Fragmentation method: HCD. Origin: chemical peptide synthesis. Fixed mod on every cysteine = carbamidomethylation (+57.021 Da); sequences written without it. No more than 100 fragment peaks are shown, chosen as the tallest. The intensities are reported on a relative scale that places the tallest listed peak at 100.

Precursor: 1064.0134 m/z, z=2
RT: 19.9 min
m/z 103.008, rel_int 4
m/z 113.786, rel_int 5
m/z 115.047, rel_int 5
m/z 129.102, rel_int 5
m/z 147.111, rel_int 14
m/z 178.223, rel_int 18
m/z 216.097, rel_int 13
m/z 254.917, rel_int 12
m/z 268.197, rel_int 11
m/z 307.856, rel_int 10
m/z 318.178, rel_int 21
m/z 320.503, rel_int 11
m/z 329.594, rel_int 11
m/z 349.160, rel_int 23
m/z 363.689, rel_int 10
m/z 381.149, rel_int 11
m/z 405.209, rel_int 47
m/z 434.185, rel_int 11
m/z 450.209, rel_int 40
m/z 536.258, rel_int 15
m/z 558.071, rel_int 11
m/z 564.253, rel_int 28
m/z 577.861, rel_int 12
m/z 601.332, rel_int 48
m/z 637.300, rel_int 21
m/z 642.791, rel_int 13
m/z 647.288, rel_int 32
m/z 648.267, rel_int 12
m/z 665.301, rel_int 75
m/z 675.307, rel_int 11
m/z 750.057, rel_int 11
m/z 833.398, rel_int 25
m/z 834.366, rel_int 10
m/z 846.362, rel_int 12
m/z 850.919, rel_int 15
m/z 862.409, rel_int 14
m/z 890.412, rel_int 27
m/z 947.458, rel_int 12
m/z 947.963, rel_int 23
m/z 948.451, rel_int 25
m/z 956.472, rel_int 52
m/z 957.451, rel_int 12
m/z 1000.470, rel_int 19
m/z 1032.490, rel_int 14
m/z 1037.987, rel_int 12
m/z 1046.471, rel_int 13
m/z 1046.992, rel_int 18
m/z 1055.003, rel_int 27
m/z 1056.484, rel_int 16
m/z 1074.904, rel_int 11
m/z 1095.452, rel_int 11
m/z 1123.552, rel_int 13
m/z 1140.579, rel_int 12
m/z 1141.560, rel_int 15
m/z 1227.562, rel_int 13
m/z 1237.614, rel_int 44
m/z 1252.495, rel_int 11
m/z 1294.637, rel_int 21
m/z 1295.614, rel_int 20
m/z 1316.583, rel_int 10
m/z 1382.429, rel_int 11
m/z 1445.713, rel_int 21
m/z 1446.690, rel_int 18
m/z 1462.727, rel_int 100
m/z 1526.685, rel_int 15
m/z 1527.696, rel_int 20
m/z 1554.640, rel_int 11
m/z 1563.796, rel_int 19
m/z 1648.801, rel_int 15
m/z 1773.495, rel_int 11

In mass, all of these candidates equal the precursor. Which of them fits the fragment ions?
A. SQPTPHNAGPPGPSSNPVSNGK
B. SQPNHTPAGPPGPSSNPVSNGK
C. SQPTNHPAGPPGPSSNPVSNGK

SQPNHTPAGPPGPSSNPVSNGK (B). Matched b and y ions by option: 13 for A, 17 for B and 15 for C.

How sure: 0.99
Annotation: y1 at 147.111, y3 at 318.178, y4 at 405.209, y6 at 601.332, y12 at 1140.579, y13 at 1237.614, y14 at 1294.637, y16 at 1462.727, y17 at 1563.796, y18(2+) at 850.919, y20(2+) at 956.472, b2 at 216.097, b5 at 564.253, b6 at 665.301, b8 at 833.398, b9 at 890.412, b16 at 1526.685, y1-H2O at 129.102, y12-NH3 at 1123.552, y16-NH3 at 1445.713, y20-H2O(2+) at 947.458, y20-NH3(2+) at 947.963, b6-H2O at 647.288, b6-NH3 at 648.267, a5 at 536.258, precursor-H2O(2+) at 1055.003, internal PNH at 349.160, internal PNHT at 450.209, b16 iso1 at 1527.696